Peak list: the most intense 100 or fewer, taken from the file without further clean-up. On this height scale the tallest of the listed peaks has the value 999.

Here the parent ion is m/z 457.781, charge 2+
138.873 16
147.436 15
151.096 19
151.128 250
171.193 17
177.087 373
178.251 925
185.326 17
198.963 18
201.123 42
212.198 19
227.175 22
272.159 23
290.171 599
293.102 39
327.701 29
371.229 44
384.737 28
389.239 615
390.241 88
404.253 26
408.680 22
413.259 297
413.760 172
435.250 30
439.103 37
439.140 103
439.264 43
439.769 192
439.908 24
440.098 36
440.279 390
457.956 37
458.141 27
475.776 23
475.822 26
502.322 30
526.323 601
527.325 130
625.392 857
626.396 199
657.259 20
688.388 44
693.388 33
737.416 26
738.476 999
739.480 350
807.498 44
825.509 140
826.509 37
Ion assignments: y2 at 177.087, y3 at 290.171, y4 at 389.239, y5 at 502.322, y7 at 688.388, b2 at 227.175, b5 at 526.323, b6 at 625.392, b7 at 738.476, b8 at 825.509, y3-H2O at 272.159, y4-H2O at 371.229, b8-H2O at 807.498, int(IS) at 201.123, y4 M+1 at 390.241, b5 M+1 at 527.325, b6 M+1 at 626.396, b7 M+1 at 739.480, b8 M+1 at 826.509
Best candidate: ILADIVISA, 99%
PTMs: none; Matched intensity: 64%; Cleavages seen: 6 of 8; Protein match: Bifunctional methylenetetrahydrofolate dehydrogenase/cyclohydrolase, mitochondrial (MTHFD2, P13995); Protein's organism: Homo sapiens; Measured neutral mass: 913.547 Da

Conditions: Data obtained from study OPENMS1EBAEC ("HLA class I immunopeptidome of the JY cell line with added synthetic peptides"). Species of origin: Homo sapiens. Sample details: strain: JY cell line. Undigested sample; no protease applied. Which fragmentation method? CID.